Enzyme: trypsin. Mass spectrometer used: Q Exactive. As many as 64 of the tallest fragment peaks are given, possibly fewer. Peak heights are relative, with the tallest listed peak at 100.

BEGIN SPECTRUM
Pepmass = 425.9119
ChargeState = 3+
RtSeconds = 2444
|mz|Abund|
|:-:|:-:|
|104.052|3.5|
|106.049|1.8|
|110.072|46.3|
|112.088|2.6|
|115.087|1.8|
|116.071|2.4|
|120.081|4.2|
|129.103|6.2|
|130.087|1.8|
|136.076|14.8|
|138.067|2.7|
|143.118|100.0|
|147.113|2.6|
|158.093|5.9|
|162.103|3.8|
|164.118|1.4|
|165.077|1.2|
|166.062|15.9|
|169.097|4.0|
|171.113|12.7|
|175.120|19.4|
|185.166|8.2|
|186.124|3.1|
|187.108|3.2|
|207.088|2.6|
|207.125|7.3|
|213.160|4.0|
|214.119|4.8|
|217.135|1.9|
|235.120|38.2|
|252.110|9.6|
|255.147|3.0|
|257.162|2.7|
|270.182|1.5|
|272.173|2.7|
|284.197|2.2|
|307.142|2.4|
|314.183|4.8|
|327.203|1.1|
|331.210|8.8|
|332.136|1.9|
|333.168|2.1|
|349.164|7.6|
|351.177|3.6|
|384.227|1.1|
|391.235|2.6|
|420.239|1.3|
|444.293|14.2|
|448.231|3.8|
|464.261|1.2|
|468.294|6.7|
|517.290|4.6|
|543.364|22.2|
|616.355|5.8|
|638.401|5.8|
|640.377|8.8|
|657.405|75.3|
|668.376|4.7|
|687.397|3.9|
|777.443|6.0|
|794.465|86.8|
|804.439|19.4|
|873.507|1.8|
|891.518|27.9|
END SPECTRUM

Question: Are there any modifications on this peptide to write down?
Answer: None.

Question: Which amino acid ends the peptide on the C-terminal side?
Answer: R, that is, arginine.

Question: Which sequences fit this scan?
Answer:
  GIVDPHNVIGVR, 0.99

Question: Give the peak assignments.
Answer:
- Imm-H, 110.072
- Imm-R-NH3, 112.088
- a2, 143.118
- y1-NH3, 158.093
- b2, 171.113
- y1, 175.120
- internal IV-CO, 185.166
- internal NV-CO, 186.124
- internal PH-CO, 207.125
- internal IV, 213.160
- internal NV, 214.119
- internal PH, 235.120
- internal HN, 252.110
- y2-NH3, 257.162
- b3, 270.182
- y3-NH3, 314.183
- internal NVI, 327.203
- y3, 331.210
- internal PHN, 349.164
- internal HNV, 351.177
- internal NVIG, 384.227
- precursor-NH3(3+), 420.239
- y4, 444.293
- internal PHNV, 448.231
- b9-H2O(2+), 464.261
- y5, 543.364
- y6-NH3, 640.377
- y6, 657.405
- y7-NH3, 777.443
- y7, 794.465
- y8, 891.518

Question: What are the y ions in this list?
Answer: y1, y3, y4, y5, y6, y7 and y8.

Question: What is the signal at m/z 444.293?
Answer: The ion observed at m/z 444.293 is y4. It represents the last 4 residues (IGVR), charge 1+.

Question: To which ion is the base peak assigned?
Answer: m/z 143.118 = a2; the first 2 residues (GI), charge 1+, minus CO.